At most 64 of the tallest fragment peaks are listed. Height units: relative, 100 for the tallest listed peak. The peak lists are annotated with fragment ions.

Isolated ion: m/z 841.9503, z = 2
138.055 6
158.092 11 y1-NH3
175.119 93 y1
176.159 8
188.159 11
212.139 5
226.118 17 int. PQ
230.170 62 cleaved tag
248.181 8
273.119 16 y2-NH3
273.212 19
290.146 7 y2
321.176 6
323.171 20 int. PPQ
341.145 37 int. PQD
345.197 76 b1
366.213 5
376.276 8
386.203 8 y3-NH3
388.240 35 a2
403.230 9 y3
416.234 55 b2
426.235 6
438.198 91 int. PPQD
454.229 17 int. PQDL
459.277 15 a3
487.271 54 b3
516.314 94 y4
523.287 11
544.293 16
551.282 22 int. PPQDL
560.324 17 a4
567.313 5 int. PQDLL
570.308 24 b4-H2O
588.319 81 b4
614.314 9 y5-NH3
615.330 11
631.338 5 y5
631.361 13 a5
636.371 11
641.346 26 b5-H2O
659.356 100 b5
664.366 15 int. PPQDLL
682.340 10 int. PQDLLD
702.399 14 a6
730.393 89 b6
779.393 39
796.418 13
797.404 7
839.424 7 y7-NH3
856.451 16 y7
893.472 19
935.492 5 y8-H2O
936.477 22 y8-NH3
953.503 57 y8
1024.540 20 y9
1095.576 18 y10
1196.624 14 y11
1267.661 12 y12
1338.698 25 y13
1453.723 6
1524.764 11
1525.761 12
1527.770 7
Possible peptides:
1. [TMT6plex]-DAATAAPPQDLLDR | high, 99%
Modified residues: a TMT 6/10/11-plex tag on the N-terminus; Theoretical neutral mass: 1681.8838 Da; Precursor mass error: +1.3 ppm; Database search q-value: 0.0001; Neutral mass: 1681.886 Da; Residues the ladder does not order: P8-Q9

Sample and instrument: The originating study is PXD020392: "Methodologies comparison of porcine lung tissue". Sample species: Sus scrofa domesticus. Conditions of this sample: material: lung tissue; tmt mix: control and hydrogen sulfide inhalation lung samples; fraction: fraction 4. Protein cleavage by trypsin. Instrument: Orbitrap Fusion Lumos; fragmentation: HCD.